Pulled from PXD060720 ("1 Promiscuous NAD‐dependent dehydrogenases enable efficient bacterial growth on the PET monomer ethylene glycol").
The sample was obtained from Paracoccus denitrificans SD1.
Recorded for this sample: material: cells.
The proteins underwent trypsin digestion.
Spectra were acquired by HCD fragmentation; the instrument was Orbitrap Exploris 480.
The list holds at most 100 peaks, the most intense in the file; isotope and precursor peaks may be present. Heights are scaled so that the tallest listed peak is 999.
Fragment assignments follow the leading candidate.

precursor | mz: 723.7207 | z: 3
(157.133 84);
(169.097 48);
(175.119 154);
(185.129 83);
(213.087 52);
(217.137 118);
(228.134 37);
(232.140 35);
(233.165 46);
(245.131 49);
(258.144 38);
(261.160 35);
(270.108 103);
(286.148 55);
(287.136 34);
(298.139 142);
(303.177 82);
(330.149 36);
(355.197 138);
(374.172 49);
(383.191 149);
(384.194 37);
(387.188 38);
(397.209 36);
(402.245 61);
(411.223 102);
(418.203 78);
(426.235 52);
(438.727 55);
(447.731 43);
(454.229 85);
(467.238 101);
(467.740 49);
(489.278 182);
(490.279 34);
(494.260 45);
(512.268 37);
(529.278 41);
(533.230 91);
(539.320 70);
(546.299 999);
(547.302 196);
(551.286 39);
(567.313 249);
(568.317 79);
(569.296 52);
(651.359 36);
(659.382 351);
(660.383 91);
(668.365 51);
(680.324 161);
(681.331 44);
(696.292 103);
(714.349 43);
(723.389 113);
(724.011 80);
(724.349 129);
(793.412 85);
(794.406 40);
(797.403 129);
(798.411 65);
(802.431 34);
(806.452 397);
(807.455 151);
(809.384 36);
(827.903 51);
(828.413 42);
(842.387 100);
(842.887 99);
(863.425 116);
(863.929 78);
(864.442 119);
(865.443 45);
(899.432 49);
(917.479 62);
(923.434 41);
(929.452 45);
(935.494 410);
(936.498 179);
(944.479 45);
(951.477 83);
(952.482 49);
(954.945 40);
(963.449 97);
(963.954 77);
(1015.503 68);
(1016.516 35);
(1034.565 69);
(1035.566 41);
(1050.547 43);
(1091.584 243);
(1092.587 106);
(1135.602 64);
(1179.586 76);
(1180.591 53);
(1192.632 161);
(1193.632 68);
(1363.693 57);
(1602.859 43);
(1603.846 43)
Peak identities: 157.133 = a2; 169.097 = internal AP; 175.119 = y1; 185.129 = b2; 213.087 = internal PD; 228.134 = internal VQ; 233.165 = internal FL-CO; 258.144 = internal TGV; 261.160 = internal FL; 270.108 = internal PDG; 286.148 = y2-NH3; 298.139 = internal PAE; 303.177 = y2; 383.191 = internal PDGI; 384.194 = internal PDGI iso1; 387.188 = internal TGVE; 397.209 = b4; 402.245 = y3; 411.223 = internal IPAE; 426.235 = a5; 454.229 = b5; 489.278 = y4; 490.279 = y4 iso1; 512.268 = internal PAEIT; 529.278 = y5-NH3; 539.320 = a6; 546.299 = y5; 547.302 = y5 iso1; 551.286 = internal PDGIPA; 567.313 = b6; 568.317 = b6 iso1; 569.296 = internal PAEITG; 659.382 = y6; 660.383 = y6 iso1; 793.412 = y15-NH3++; 806.452 = y7; 807.455 = y7 iso1; 864.442 = b9; 865.443 = b9 iso1; 917.479 = y8-H2O; 935.494 = y8; 936.498 = y8 iso1; 1034.565 = y9; 1035.566 = y9 iso1; 1091.584 = y10; 1092.587 = y10 iso1; 1135.602 = b12; 1192.632 = y11; 1193.632 = y11 iso1; 1602.859 = y15
Hits:
  IAPDGIPAEITGVEFLGSVQR 99%
Formula: C97H157N25O31 | Calculated monoisotopic mass: 2168.1477 Da | Precursor mass error: -3.4 ppm | Intensity explained: 65% | Cleavages seen: 16 of 20 | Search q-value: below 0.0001 | Protein match: ABC transporter related protein (Pden_0832, A1B0A0) | Taxon: Paracoccus denitrificans | Observed mass: 2168.140 Da